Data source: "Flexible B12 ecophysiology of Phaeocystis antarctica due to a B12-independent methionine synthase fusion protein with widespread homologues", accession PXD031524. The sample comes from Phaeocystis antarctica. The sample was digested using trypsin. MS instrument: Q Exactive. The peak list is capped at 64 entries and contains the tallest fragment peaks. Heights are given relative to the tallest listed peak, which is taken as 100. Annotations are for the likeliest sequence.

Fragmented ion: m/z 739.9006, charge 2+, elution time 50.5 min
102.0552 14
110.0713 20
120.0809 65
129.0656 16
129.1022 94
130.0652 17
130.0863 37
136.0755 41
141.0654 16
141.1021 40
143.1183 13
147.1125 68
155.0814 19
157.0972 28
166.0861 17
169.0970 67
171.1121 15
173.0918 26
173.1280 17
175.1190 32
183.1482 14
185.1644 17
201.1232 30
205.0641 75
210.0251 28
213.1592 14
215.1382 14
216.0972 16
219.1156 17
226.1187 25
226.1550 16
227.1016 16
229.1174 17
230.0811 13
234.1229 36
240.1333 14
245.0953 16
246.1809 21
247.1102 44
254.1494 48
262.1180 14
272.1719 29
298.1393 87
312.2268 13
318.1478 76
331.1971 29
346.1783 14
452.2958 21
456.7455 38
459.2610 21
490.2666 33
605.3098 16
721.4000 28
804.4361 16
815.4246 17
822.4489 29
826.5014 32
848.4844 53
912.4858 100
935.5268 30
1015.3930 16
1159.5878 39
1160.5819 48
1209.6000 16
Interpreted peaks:
m/z 147.1125: y1 +K
m/z 490.2666: y4 +PVM[+15.9949]
m/z 815.4246: y7 +PVE
m/z 912.4858: y8 +P
m/z 456.7455: y8++
m/z 1209.6000: y11 +PAE
m/z 605.3098: y11++
m/z 157.0972: b2 +GV
m/z 130.0863: y1-NH3
m/z 848.4844: y8-CH4SO
m/z 129.1022: a2
m/z 298.1393: int PAE
m/z 102.0552: immonium E
Leading candidate: GVLPAEPPVEPVM[+15.9949]K (confidence 90%)
Molecular formula: C67H111N15O20S
Calculated mass: 1477.7851 Da
Precursor mass error: +1.1 ppm
Explained intensity: 31%
Bond coverage: 6 of 13
Source protein: (d)CMP kinase (PANT1444_LOCUS16322, A0A7S0HVR3)
Location: 93-106
Organism: Phaeocystis antarctica